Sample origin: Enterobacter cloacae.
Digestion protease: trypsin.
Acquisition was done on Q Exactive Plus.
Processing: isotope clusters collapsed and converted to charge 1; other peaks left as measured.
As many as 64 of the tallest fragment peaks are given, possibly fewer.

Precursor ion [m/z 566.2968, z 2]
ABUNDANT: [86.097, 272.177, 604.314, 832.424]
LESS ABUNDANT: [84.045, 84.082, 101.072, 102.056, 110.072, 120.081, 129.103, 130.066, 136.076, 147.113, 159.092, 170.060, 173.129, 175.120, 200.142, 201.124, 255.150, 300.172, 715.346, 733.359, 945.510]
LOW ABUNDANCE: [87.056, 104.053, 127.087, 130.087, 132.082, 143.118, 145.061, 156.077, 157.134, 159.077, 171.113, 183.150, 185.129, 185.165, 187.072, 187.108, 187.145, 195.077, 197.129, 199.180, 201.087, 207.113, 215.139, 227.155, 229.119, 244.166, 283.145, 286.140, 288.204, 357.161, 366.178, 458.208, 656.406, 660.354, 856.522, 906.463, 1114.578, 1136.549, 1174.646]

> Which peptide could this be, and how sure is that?
WLVEPC[Carbamidomethyl]VTK
ID confidence: 99%

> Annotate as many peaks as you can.
imm E-H2O 84.05
imm K-NH3 84.08
imm L/I 86.10
imm E 102.06
y1-H2O 129.10
y1-NH3 130.09
y1 147.11
imm W 159.09
internal VT-CO 173.13
internal VT 201.12
internal VE 229.12
a2 272.18
b2 300.17
internal PC[Carbamidomethyl]V 357.16
internal PC[Carbamidomethyl]VT 458.21
y5 604.31
y6-H2O 715.35
y6 733.36
y7 832.42
y8 945.51

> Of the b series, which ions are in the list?
b2.